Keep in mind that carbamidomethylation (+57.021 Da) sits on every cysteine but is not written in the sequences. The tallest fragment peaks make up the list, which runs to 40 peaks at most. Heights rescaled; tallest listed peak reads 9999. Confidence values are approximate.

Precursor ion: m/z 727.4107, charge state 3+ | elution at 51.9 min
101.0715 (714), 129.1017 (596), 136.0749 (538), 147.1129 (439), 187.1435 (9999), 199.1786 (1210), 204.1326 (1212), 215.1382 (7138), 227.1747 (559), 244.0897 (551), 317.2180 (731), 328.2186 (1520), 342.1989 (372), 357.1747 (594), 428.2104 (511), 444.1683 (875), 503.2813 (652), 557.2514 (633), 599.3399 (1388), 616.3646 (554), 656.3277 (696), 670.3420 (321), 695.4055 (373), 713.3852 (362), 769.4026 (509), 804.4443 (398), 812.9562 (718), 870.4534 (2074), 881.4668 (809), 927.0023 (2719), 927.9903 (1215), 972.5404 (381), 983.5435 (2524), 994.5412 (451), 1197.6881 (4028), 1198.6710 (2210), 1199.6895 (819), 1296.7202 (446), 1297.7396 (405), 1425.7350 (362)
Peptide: TLILDQAEVPKENLLGEIGK
Estimated probability: 0.99
Molecular formula: C97H166N24O32
Monoisotopic mass: 2179.2100 Da
Error: +0.1 ppm
Protein: Probable acyl-CoA dehydrogenase (fadE, O32176)
Position in protein: 234-253
Measured neutral mass: 2179.210 Da
Peaks accounted for: a2 at 187.1435 | b2 at 215.1382 | y11 at 1197.6881 | y17++ at 927.0023 | b9 at 983.5435 | y16++ at 870.4534 | b3 at 328.2186 | y11++ at 599.3399 | y2 at 204.1326 | internal LI-CO at 199.1786 | internal DQAE at 444.1683 | y3 at 317.2180 | y15++ at 812.9562 | immonium Q at 101.0715 | y5 at 503.2813 | y1-H2O at 129.1017 | internal LDQ at 357.1747 | internal LI at 227.1747 | y6 at 616.3646 | internal LDQA at 428.2104 | y1 at 147.1129 | y15-NH3++ at 804.4443 | y9 at 972.5404 | internal PKENLL at 695.4055 | internal ILD at 342.1989

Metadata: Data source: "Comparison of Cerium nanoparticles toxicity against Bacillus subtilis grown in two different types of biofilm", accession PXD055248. The origin of the sample is Bacillus subtilis. Sample conditions: strain: NCIB3610. Digestion: trypsin. Mass spectrometer: Q Exactive.